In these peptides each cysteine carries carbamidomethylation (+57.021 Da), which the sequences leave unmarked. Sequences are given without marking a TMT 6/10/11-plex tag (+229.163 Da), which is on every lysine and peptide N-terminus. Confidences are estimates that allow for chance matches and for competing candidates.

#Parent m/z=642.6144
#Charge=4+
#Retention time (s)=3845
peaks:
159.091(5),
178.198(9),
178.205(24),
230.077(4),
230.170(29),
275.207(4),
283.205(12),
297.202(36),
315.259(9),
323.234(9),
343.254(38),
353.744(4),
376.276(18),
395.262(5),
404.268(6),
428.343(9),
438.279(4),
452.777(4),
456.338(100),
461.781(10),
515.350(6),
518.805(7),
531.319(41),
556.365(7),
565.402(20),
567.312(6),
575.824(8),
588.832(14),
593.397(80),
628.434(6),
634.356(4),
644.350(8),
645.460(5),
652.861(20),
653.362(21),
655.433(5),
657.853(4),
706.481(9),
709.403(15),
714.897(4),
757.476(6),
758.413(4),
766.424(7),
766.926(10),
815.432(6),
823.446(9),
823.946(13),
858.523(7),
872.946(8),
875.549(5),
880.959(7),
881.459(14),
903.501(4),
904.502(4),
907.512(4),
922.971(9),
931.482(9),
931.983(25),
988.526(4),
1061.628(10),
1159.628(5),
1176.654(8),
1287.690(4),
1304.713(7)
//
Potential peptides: {"LLHITDNNLQDWTEIRK": "99%"}
Formula: C109[13C]8H189N29[15N]2O33
Calculated mass: 2566.4273 Da
Source protein: Tubulin-specific chaperone cofactor E-like protein (Tbcel, Q8C5W3)
Position in protein: 178-194
Protein's organism: Mus musculus
Observed mass: 2566.428 Da
Stretches of unproven order: T13-E14, I15-R16
Peak assignments: 456.338 b2; 593.397 b3; 531.319 y6 2+; 343.254 b1; 297.202 b3 2+; 230.170 intact tag; 653.362 y8 2+ M+1; 565.402 a3; 652.861 y8 2+; 376.276 y1; 709.403 y9 2+; 588.832 y7 2+; 881.459 y12 2+ M+1; 823.946 y11 2+ M+1; 461.781 b6 2+; 1061.628 y6; 766.926 y10 2+ M+1; 823.446 y11 2+; 428.343 a2; 931.482 y13 2+; 315.259 a1; 323.234 y3 2+; 922.971 y13-NH3 2+; 706.481 b4; 644.350 y8-NH3 2+; 1176.654 y7; 575.824 b8 2+; 858.523 y5-NH3; 1304.713 y8; 766.424 y10 2+; 518.805 b7 2+; 880.959 y12 2+; 628.434 y3-NH3; 515.350 y2-NH3; 404.268 b5 2+; 567.312 b8-NH3 2+; 757.476 y4-NH3; 159.091 W immonium; 645.460 y3; 875.549 y5; 395.262 b5-H2O 2+; 1159.628 y7-NH3; 230.077 internal DN; 1287.690 y8-NH3; 438.279 y5 2+; 452.777 b6-H2O 2+; 353.744 b4 2+

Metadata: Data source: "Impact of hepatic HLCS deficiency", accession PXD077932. Species: Mus musculus. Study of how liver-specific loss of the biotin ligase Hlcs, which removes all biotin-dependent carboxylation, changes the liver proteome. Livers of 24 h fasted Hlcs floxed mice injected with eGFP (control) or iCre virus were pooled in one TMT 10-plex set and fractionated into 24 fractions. Recorded for this sample: run type: fraction series; material: liver; genotype: Hlcs floxed; time: 24 h fasted; tmt mix: eGFP-injected control and iCre-injected Hlcs liver knockout; fraction: 11. The digesting enzyme was trypsin. Data were collected with HCD fragmentation on Orbitrap Fusion Lumos.